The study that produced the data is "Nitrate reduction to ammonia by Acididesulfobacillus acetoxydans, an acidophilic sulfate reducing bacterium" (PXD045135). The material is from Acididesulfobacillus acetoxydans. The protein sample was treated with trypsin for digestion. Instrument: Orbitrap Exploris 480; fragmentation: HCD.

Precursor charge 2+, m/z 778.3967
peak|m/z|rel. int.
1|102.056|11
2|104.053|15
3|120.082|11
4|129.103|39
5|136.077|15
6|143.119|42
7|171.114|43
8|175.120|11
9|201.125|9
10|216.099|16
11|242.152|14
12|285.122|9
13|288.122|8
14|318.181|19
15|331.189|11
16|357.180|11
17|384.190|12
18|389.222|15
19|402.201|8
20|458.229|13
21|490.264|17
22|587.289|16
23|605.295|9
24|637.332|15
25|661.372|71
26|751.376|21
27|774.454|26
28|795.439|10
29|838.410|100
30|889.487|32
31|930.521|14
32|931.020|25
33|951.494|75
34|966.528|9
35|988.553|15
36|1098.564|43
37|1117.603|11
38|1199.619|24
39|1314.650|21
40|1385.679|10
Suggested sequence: GLADTFISNFTAGGGK
Reliability: very high
PTMs: none | Molecular formula: C69H106N18O23 | Precursor error: +7.1 ppm | Explained intensity: 64% | Backbone bonds with an ion: 11 of 15 | Organism: Acididesulfobacillus acetoxydans | Observed mass: 1554.779 Da
Fragment assignments:
| m/z | ion |
|---|---|
| 120.082 | imm. F |
| 129.103 | y(1)-H2O |
| 143.119 | a(2) |
| 171.114 | b(2) |
| 201.125 | internal IS |
| 242.152 | b(3) |
| 288.122 | internal ADT |
| 318.181 | y(4) |
| 357.180 | b(4) |
| 389.222 | y(5) |
| 458.229 | b(5) |
| 490.264 | y(6) |
| 587.289 | b(6)-H2O |
| 605.295 | b(6) |
| 637.332 | y(7) |
| 751.376 | y(8) |
| 838.410 | y(9) |
| 951.494 | y(10) |
| 1098.564 | y(11) |
| 1199.619 | y(12) |
| 1314.650 | y(13) |
| 1385.679 | y(14) |
Another precursor seems to contribute: SQSVKPPELVIKPVQNDMEVDIPEFLR (4+, m/z 777.67): y(1) 175.120, b(2) 216.099, b(4) 402.201, y(5) 661.372, y(6) 774.454, y(7) 889.487, b(9) 966.528, y(8) 988.553, y(9) 1117.603